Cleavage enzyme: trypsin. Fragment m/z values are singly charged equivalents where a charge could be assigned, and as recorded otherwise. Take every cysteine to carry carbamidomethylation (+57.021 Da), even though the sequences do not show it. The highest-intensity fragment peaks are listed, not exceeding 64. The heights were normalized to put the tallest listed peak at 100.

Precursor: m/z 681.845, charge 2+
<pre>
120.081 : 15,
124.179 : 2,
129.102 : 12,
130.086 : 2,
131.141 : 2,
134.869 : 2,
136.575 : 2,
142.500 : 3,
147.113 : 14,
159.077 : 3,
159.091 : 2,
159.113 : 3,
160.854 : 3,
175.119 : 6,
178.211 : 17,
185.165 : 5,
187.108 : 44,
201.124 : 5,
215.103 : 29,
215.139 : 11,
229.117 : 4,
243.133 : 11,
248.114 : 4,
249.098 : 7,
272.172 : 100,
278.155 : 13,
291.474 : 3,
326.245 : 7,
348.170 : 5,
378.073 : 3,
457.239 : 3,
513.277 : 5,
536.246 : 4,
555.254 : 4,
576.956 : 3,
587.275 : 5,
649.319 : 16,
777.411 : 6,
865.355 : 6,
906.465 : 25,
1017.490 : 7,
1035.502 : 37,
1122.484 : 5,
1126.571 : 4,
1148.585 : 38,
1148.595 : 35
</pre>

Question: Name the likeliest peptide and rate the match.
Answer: DVIEEKLEEMK (confident)

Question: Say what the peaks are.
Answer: 147.113 (y1), 278.155 (y2), 536.246 (y4), 649.319 (y5), 777.411 (y6), 906.465 (y7), 1035.502 (y8), 1148.585 (y9), 215.103 (b2), 129.102 (y1-H2O), 130.086 (y1-NH3), 1017.490 (y8-H2O), 187.108 (a2), 215.139 (internal IE-CO), 243.133 (internal IE)